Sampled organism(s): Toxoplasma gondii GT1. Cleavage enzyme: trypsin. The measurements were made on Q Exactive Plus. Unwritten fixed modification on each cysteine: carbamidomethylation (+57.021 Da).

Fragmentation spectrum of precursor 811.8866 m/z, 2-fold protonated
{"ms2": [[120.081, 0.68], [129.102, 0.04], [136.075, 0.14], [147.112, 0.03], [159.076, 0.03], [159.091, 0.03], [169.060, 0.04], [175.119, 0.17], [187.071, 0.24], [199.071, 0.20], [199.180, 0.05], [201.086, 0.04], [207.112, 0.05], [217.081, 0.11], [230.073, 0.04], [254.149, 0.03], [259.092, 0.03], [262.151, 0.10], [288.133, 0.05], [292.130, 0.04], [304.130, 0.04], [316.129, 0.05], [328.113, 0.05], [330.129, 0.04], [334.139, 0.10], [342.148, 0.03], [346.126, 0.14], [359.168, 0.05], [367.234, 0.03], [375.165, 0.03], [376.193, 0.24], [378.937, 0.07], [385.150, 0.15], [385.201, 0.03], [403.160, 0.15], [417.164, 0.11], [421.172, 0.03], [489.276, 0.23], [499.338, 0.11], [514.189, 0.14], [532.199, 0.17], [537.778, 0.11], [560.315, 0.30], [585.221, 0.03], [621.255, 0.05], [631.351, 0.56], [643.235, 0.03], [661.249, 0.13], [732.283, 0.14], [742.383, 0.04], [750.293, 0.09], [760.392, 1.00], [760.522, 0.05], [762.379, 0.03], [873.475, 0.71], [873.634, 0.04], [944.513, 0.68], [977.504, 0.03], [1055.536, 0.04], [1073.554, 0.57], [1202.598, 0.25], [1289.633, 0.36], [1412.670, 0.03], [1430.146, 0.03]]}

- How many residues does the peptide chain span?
  15 residues long.

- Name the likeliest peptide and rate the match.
  EGFSEEAIEAAINSR
Estimated confidence: 99%

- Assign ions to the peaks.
  120.081,Imm-F
159.076,a2
169.060,b2-H2O
175.119,y1
187.071,b2
199.071,int SE-H2O
201.086,int EA
217.081,int SE
259.092,int EE
262.151,y2
292.130,int GFS
316.129,b3-H2O
328.113,int SEE-H2O
330.129,int EEA
334.139,b3
346.126,int SEE
359.168,y3-NH3
376.193,y3
403.160,b4-H2O
417.164,int SEEA
421.172,b4
489.276,y4
532.199,b5-H2O
560.315,y5
631.351,y6
661.249,b6-H2O
732.283,b7-H2O
742.383,y7-H2O
750.293,b7
760.392,y7
873.475,y8
944.513,y9
1055.536,y10-H2O
1073.554,y10
1202.598,y11
1289.633,y12

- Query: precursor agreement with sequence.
  Expected m/z 811.8865; deviation +0.2 ppm.